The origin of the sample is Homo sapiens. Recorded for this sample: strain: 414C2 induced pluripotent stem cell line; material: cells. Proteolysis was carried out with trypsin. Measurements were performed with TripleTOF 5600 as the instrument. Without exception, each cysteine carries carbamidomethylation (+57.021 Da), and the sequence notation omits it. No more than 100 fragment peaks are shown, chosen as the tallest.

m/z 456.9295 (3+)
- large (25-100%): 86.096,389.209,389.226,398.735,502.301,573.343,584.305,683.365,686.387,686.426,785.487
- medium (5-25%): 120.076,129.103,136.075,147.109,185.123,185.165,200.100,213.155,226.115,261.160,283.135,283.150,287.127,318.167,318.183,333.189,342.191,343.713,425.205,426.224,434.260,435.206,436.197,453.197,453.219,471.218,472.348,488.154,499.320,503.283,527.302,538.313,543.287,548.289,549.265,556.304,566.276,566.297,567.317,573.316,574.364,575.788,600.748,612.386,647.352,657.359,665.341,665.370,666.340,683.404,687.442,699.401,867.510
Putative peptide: QASPSIVIALAGNK (99%)
Chemical formula: C60H105N17O19 | Share of listed intensity explained: 55% | Backbone bonds with an ion: 9 of 13 | Species: Homo sapiens | Precursor neutral mass: 1367.767 Da | Order taken from the database: Q1-A2, S3-S5, N13-K14
Peak identities:
ion	m/z
y6	573.34
b7	683.37
y7	686.43
b6	584.31
y5	502.30
immonium L/I	86.10
y4	389.21
y8	785.49
b6-H2O	566.30
y3	318.18
b7-H2O	665.37
b5	471.22
b7-NH3	666.34
y6-NH3	556.30
y2	261.16
y7++	343.71
y1-H2O	129.10
b2	200.10
b9	867.51